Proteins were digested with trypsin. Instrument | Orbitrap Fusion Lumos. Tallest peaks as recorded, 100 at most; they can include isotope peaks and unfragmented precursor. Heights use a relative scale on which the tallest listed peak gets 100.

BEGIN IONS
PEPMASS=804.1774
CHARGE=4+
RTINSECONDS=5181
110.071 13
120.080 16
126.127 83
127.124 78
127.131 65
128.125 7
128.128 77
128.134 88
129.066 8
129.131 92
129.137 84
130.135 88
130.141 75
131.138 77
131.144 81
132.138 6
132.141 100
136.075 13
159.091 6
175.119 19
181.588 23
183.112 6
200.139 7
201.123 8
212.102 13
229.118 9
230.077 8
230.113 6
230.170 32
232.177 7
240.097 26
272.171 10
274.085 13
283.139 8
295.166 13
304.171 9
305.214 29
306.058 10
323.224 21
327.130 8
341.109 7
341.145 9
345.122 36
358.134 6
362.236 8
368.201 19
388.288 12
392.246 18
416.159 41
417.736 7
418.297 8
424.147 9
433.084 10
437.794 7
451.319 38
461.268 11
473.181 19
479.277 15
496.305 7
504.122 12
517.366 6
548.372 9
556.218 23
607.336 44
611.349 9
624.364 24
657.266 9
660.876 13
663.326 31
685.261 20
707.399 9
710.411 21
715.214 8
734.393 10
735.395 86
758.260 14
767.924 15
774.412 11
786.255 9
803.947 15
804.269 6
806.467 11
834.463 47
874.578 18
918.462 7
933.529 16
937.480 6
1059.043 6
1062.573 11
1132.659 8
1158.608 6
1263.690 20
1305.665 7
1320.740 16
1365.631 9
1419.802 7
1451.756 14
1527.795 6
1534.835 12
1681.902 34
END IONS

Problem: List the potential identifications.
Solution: [TMTpro]-SSQQVVEQDNLFDVSTEEGPIK[TMTpro]R
Certainty: 99%

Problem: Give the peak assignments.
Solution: 120.080: imm(F) | 126.127: reporter | 127.124: reporter | 127.131: reporter | 128.125: reporter | 128.128: reporter | 128.134: reporter | 129.131: reporter | 129.137: reporter | 130.135: reporter | 130.141: reporter | 131.138: reporter | 131.144: reporter | 132.138: reporter | 132.141: reporter | 175.119: y1+ | 305.214: intact tag | 358.134: int(QDN) | 392.246: b1+ | 437.794: y5++ | 461.268: b2-H2O+ | 479.277: b2+ | 607.336: b3+ | 660.876: y9++ | 707.399: a4+ | 710.411: y10++ | 735.395: b4+ | 767.924: y11++ | 806.467: a5+ | 834.463: b5+ | 874.578: y5+ | 933.529: b6+ | 1062.573: b7+ | 1132.659: y7+ | 1305.665: b9+ | 1320.740: y9+ | 1419.802: y10+ | 1534.835: y11+ | 1681.902: y12+

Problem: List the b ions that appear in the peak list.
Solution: b1, b2, b3, b4, b5, b6, b7 and b9.

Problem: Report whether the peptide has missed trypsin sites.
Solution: The missed-cleavage count is 1, with no cut after K22.